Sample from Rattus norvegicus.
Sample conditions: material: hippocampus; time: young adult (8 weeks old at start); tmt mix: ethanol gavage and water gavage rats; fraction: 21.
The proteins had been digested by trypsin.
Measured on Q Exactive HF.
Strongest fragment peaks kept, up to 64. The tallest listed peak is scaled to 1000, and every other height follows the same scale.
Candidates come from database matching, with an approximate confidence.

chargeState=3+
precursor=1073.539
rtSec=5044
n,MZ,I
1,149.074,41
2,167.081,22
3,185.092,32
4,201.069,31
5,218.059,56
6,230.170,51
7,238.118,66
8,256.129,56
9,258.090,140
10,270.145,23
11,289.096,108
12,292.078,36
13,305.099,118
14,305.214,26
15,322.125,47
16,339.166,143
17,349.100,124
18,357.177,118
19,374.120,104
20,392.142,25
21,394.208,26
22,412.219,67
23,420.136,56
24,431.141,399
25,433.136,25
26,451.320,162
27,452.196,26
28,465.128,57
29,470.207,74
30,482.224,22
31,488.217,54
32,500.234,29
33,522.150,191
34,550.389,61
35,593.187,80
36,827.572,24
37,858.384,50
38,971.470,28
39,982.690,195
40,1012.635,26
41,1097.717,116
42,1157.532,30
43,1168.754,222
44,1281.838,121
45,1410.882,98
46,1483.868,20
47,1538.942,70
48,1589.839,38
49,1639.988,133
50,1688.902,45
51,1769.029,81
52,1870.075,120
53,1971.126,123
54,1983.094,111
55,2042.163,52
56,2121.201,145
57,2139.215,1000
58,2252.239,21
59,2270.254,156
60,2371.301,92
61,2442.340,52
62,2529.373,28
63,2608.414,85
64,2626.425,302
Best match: [+42.0106]-MMC[+57.0215]GAPSATMPATTETQEIADK[+304.2071]VK[+304.2071]
Conf.: 0.99
Intensity explained: 75% | Backbone bonds with an ion: 22 of 23 | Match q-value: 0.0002 | From protein: Cystatin-B (Cstb, P01041) | Order taken from the database: M1-M2
Peak assignments:
2139.215 → y14+
2626.425 → y19+
1168.754 → y5+
982.690 → y3+
522.150 → b4+
451.320 → y1+
2270.254 → y15+
2121.201 → y14-H2O+
1639.988 → y9+
349.100 → internal MC[+57.0215]G
1971.126 → y12+
1281.838 → y6+
1870.075 → y11+
305.099 → b2+
357.177 → internal PSAT
1097.717 → y4+
289.096 → internal C[+57.0215]GA
1410.882 → y7+
2371.301 → y16+
2608.414 → y19-H2O+
1769.029 → y10+
593.187 → b5+
1538.942 → y8+
238.118 → internal APS-H2O
550.389 → y2+
465.128 → b3+
420.136 → internal MC[+57.0215]GA
256.129 → internal APS
218.059 → internal C[+57.0215]G
488.217 → internal PSATM
2042.163 → y13+
2442.340 → y17+
292.078 → internal MC[+57.0215]
185.092 → internal PS
500.234 → internal PATTE
2529.373 → y18+
305.214 → tag ion
270.145 → internal PAT
167.081 → internal PS-H2O
2252.239 → y15-H2O+